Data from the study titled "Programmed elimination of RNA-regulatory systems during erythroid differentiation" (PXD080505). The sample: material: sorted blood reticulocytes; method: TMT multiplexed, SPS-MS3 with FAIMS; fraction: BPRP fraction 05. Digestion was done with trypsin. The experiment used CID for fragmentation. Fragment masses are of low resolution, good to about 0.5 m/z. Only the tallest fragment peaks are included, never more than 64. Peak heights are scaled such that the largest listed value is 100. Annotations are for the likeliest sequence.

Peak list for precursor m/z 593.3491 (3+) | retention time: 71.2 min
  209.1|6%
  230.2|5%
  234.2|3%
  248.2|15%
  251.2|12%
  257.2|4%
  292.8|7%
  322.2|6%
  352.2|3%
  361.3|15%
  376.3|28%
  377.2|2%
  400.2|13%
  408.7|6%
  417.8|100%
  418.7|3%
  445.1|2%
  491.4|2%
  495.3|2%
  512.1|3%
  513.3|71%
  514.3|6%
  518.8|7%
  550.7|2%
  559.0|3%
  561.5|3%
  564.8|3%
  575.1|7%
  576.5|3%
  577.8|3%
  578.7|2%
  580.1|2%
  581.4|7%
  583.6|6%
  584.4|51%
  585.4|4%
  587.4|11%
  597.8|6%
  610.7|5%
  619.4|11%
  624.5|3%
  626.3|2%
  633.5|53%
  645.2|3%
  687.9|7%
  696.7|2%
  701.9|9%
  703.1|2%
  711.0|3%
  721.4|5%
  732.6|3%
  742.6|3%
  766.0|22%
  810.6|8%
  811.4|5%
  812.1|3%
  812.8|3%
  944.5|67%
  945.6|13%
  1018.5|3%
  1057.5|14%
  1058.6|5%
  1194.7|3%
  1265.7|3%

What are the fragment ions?
  376.3 y1 +K(tmt)
  513.3 y2 +H
  257.2 y2++
  584.4 y3 +A
  292.8 y3++
  721.4 y4 +H
  361.3 y4++
  417.8 y5++ +L
  518.8 y7++ +SD
  711.0 y11++
  742.6 b6
  944.5 b8 +SD
  1057.5 b9 +L
  1194.7 b10 +H
  597.8 b10++
  1265.7 b11 +A
  633.5 b11++
  495.3 y2-H2O
  701.9 b12++ or y11-H2O++
  587.4 precursor-H2O+++
  377.2 y1 iso1
  514.3 y2 iso1
  585.4 y3 iso1
  945.6 b8 iso1
  1058.6 b9 iso1

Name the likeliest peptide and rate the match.
- (tmt)-GALSALSDLHAHK(tmt) (confidence 0.99)

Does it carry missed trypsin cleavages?
No, none.

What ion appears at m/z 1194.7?
What appears at m/z 1194.7 is b10, namely the first 10 residues (GALSALSDLH), charge 1+.